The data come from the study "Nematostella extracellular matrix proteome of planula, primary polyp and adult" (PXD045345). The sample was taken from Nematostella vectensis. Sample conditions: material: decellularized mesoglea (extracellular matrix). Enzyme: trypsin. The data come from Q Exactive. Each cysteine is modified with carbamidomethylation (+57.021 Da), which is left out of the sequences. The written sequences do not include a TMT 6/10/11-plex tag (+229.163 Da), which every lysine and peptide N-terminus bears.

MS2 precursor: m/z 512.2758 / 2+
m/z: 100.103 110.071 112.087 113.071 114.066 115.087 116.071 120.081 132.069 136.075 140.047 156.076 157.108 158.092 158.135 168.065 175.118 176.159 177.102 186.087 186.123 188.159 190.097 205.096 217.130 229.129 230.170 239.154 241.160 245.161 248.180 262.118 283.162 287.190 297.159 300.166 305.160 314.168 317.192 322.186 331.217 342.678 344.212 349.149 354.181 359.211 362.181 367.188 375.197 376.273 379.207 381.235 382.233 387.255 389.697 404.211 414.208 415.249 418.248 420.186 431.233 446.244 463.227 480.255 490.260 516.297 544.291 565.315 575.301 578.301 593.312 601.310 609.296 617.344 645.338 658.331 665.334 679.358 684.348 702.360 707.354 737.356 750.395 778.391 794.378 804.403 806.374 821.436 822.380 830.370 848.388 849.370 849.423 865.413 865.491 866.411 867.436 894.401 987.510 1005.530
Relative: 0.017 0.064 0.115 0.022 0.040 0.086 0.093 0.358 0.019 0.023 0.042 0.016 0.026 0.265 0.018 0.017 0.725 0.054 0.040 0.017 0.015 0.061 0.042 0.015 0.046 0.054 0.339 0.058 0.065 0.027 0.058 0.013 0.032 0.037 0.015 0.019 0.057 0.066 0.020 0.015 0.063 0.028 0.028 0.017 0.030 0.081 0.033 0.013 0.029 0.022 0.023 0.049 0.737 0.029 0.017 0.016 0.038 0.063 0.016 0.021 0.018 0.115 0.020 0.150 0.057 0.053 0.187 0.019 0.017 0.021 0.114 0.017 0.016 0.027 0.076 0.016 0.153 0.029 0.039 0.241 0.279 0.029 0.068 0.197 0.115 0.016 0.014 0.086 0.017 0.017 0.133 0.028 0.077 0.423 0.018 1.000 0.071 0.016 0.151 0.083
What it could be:
1. GGAETGFR - 0.99
Modifications: only the fixed ones
Mass error: +2.2 ppm
Explained intensity: 36%
Bonds covered: 7 of 7
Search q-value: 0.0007
Protein: Gelsolin-like domain-containing protein (NEMVEDRAFT_v1g98719, A7RZ87)
Position in protein: 154-161
Residues the ladder does not order: none
Peak annotations: 112.087 = Imm-R-NH3, 120.081 = Imm-F, 157.108 = y(1)-H2O, 158.092 = y(1)-NH3, 175.118 = y(1), 230.170 = intact tag, 287.190 = b(1), 305.160 = y(2)-NH3, 322.186 = y(2), 344.212 = b(2), 362.181 = y(3)-NH3, 379.207 = y(3), 387.255 = a(3), 415.249 = b(3), 463.227 = y(4)-NH3, 480.255 = y(4), 516.297 = a(4), 544.291 = b(4), 609.296 = y(5), 617.344 = a(5), 645.338 = b(5), 684.348 = b(6)-H2O, 702.360 = b(6), 737.356 = y(7), 821.436 = a(7), 849.423 = b(7)